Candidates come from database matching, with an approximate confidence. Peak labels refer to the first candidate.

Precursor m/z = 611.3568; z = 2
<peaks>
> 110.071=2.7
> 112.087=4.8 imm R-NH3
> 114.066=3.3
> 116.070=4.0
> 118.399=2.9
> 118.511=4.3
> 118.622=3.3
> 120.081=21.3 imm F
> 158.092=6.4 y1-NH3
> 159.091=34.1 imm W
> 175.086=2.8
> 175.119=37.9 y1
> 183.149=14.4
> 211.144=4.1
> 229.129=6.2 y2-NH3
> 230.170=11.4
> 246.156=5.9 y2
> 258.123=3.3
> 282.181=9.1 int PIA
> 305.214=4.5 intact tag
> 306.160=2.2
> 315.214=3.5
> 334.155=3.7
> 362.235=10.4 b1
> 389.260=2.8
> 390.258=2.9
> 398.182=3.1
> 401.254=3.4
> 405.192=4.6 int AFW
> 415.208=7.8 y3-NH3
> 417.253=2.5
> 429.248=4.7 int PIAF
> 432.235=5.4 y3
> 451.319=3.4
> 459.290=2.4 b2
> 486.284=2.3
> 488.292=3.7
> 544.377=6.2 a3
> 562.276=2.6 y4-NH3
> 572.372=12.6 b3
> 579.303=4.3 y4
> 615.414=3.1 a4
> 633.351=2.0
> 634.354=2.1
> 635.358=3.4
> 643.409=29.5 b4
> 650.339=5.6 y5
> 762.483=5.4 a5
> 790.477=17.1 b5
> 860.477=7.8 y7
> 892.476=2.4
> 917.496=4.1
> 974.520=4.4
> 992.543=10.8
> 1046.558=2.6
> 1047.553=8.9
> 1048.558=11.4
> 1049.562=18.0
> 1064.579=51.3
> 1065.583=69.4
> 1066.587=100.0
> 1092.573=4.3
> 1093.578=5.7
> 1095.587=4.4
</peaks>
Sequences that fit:
- (tmtpro)-GPIAFWAR: very high
Mods: a TMTpro tag on the N-terminus
Share of listed intensity explained: 40%
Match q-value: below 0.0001
Protein: Melanoma-associated antigen D2 (MAGED2, Q9UNF1)
Protein's organism: Homo sapiens

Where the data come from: organism=Homo sapiens. The digest was prepared with trypsin. Fragment spectra were generated by HCD and measured on Orbitrap Exploris 480.